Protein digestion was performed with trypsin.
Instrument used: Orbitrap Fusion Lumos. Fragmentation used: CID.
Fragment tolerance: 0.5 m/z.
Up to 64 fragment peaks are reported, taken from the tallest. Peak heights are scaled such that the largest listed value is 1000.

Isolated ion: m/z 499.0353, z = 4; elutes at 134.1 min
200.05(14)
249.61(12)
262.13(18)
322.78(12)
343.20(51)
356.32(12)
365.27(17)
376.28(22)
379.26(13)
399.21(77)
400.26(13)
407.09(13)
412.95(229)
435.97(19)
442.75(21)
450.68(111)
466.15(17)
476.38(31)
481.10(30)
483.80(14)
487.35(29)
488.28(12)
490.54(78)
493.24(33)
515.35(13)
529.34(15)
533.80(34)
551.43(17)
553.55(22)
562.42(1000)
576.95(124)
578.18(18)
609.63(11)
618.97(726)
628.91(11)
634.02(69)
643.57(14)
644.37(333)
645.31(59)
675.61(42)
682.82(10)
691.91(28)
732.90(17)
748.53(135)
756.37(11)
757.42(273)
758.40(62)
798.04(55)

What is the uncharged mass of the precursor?
1992.112 Da, i.e. (m/z − 1.00728) × 4.

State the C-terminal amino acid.
Arginine (R).

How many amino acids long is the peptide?
Residue count: 15.

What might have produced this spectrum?
1. (+229.16)-IWDILGDRPSLVHSR - 99%

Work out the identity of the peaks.
343.20 is b1, 399.21 is y3, 400.26 is y3 isotope, 412.95 is y11^3, 450.68 is y12^3, 476.38 is y8^2, 533.80 is y9^2, 562.42 is y10^2, 618.97 is y11^2, 644.37 is b3, 645.31 is b3 isotope, 675.61 is y12^2, 691.91 is b10^2, 748.53 is b11^2, 757.42 is b4, 758.40 is b4 isotope, 798.04 is b12^2

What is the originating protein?
Periodic tryptophan protein 1 homolog (PWP1, Q13610), residues 412 to 426.

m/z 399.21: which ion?
The ion y3 accounts for m/z 399.21: the last 3 residues (HSR), charge 1+.